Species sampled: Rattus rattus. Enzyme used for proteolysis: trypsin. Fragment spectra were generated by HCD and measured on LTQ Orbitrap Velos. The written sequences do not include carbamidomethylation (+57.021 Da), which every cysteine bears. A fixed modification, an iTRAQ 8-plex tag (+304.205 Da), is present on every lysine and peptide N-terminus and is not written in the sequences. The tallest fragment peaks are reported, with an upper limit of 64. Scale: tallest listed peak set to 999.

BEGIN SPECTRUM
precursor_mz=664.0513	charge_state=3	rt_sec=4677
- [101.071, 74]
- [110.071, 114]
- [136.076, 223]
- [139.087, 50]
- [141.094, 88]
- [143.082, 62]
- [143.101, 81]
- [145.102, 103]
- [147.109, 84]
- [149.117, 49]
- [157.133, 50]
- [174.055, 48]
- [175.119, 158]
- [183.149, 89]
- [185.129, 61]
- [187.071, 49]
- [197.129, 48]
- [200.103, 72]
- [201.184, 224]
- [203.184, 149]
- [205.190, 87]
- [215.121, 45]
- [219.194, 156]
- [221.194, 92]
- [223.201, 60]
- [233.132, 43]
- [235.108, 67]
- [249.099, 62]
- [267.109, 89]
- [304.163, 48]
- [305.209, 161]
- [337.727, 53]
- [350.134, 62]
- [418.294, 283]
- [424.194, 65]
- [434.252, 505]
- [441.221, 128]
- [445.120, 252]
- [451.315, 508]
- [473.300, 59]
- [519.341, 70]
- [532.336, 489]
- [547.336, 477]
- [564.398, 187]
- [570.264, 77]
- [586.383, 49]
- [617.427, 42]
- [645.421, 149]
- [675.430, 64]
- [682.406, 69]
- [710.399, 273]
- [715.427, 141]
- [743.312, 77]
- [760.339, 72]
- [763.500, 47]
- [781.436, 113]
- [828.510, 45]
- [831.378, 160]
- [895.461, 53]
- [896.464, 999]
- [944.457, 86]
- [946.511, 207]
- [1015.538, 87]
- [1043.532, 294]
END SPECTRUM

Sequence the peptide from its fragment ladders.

Precursor at m/z 664.0513 and 3+, hence neutral mass 1989.132 Da.

Reading the y ions from the C-terminus, with water plus a proton (19.018) as the start:
y1 451.315: +432.297 = K(+304.21)
y2 564.398: +113.083 = L/I
y4 763.500: +199.102 = a gap that could be A + Q
Subtract the last y ion from the whole peptide (MH+): 1226.64 = residues not identified by this step

Reading the b ions from the N-terminus, with a proton (1.007) as the start:
b1 434.252: +433.245 = E with the terminal +304.21
b2 547.336: +113.084 = L/I
b3 710.399: +163.063 = Y
b4 781.436: +71.037 = A
b5 896.464: +115.028 = D
b6 1043.532: +147.068 = F

Joining the ladders at b 1043.532 and y 763.500: 184.11 = a gap that could be A + L/I

So far the sequence reads ELYADF[gap 184.11][gap 199.102]LK, with masses in place of the unread parts. Mass does not tell L from I, so L stands for either.

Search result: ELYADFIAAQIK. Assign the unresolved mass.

IA accounts for the 184.11 gap (calc. 184.121).
AQ accounts for the 199.102 gap (calc. 199.096).
The whole peptide comes to 1989.140 Da, against 1989.132 measured.

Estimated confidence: 0.99
Marked peaks: 101.071 -> imm. Q, 136.076 -> imm. Y, 143.082 -> internal AA, 157.133 -> internal IA-CO, 185.129 -> internal IA, 187.071 -> internal AD, 200.103 -> internal AQ, 235.108 -> internal YA, 305.209 -> whole tag, 350.134 -> internal YAD, 434.252 -> b1, 451.315 -> y1, 519.341 -> a2, 547.336 -> b2, 564.398 -> y2, 675.430 -> y3-NH3, 682.406 -> a3, 710.399 -> b3, 763.500 -> y4, 781.436 -> b4, 896.464 -> b5, 1015.538 -> a6, 1043.532 -> b6